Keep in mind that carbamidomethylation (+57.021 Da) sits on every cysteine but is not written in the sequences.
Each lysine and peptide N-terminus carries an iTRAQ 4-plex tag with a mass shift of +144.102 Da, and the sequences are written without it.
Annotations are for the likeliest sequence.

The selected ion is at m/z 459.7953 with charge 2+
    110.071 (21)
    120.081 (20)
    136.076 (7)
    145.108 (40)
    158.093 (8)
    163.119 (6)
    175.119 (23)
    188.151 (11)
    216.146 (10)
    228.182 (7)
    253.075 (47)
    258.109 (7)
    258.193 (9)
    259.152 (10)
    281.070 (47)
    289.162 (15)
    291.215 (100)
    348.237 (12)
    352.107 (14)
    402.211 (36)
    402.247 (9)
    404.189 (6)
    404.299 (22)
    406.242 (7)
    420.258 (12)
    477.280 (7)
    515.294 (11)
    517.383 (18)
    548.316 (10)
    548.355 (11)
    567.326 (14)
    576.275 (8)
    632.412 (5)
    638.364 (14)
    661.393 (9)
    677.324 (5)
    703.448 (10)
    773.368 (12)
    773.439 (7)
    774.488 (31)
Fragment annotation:
  145.108 intact tag
  258.193 b1
  548.316 y5
  661.393 y6
Assignment: LLGVLM[+15.9949]L (prob. 0.85)
Modified residues: oxidation on M6 | Chemical formula: C40[13C]3H79N8[15N]O10S | Theoretical neutral mass: 917.5742 Da | Intensity explained: 10% | Bond coverage: 2 of 6 | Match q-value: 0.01 | Measured neutral mass: 917.576 Da

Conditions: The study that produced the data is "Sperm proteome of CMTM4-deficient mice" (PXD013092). Material from Mus musculus was analysed. Conditions of this sample: material: sperm; itraq mix: Cmtm4 knockout and wild type. Proteolysis: trypsin. Instrument | Q Exactive.